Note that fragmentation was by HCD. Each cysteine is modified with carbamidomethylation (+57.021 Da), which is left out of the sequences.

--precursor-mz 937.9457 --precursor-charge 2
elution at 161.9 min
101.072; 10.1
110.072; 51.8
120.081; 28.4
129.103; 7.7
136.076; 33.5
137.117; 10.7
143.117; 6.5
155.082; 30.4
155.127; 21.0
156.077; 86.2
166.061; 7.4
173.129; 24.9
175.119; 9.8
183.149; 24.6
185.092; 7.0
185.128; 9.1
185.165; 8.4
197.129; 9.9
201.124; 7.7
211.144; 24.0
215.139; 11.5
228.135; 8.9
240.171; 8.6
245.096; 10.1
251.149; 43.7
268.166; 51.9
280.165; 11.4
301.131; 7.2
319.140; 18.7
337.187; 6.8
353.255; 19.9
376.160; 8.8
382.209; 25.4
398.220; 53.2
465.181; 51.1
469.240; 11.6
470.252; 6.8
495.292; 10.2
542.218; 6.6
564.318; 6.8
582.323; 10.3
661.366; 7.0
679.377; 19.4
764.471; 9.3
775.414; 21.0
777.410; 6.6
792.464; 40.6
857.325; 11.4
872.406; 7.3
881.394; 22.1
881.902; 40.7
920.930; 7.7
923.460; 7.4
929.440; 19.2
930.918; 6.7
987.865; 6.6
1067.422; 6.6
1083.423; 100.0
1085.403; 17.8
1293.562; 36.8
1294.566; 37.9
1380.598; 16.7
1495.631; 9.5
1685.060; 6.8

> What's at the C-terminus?
Histidine, symbol H.

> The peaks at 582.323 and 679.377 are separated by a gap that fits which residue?
The residue matching the gap of 97.054 is proline (P), residue mass 97.053.

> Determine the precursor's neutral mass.
Subtract 1.00728 from the m/z and multiply the result by 2: 1873.877 Da.

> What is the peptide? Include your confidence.
IPGLNSPIPESCSFGYH
Probability: 0.99

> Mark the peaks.
| m/z | ion |
|---|---|
| 156.077 | y1 |
| 319.140 | y2 |
| 376.160 | y3 |
| 857.325 | y7 |
| 1083.423 | y9 |
| 542.218 | y9++ |
| 1293.562 | y11 |
| 1380.598 | y12 |
| 881.394 | y16++ |
| 211.144 | b2 |
| 268.166 | b3 |
| 495.292 | b5 |
| 582.323 | b6 |
| 679.377 | b7 |
| 792.464 | b8 |
| 301.131 | y2-H2O |
| 872.406 | y16-H2O++ |
| 564.318 | b6-H2O |
| 661.366 | b7-H2O |
| 183.149 | a2 |
| 240.171 | a3 |
| 764.471 | a8 |
| 929.440 | precursor-NH3++ |
| 155.082 | PG internal |
| 185.092 | SP internal |
| 228.135 | LN internal |
| 382.209 | PGLN internal |
| 469.240 | PGLNS internal |
| 110.072 | H immonium |
| 120.081 | F immonium |
| 136.076 | Y immonium |
| 881.902 | y16++ iso1 |
| 1294.566 | y11 iso1 |

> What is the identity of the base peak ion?
The ion y9 gives the peak at m/z 1083.423; it corresponds to the last 9 residues (PESCSFGYH), charge 1+.

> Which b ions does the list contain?
b2, b3, b5, b6, b7 and b8.

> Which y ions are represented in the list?
y1, y2, y3, y7, y9, y11, y12 and y16.

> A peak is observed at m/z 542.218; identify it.
The ion at m/z 542.218 is y9++, corresponding to the last 9 residues (PESCSFGYH), charge 2+.